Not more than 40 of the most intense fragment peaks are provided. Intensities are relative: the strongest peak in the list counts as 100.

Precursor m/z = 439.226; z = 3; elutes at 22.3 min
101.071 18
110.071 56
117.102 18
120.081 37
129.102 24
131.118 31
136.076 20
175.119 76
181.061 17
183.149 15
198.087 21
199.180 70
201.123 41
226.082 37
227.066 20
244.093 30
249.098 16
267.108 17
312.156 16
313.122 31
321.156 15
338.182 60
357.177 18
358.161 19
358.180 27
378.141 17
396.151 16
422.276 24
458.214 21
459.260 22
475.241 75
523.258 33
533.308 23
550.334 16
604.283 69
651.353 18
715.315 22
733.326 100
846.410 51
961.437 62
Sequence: ILQDIEEHYR, probability 99%
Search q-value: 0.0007
Order taken from the database: I1-Q3
Assigned peaks: immonium Q 101.071; immonium H 110.071; immonium Y 136.076; y1 175.119; a2 199.180; internal QD 244.093; internal EH-H2O 249.098; internal EH 267.108; y2-NH3 321.156; y2 338.182; internal LQD 357.177; y5-H2O 2+ 358.161; internal EEH-H2O 378.141; internal EEH 396.151; y3-NH3 458.214; y3 475.241; y4 604.283; y5-H2O 715.315; y5 733.326; y6 846.410; y7 961.437

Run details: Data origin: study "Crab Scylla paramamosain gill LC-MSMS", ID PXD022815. The sample was taken from Scylla paramamosain. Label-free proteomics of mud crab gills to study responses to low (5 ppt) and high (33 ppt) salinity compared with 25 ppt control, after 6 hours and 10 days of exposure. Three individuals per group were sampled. Digestion of the proteins employed trypsin. The measurements used Orbitrap Fusion Lumos as the mass spectrometer and HCD for fragmentation.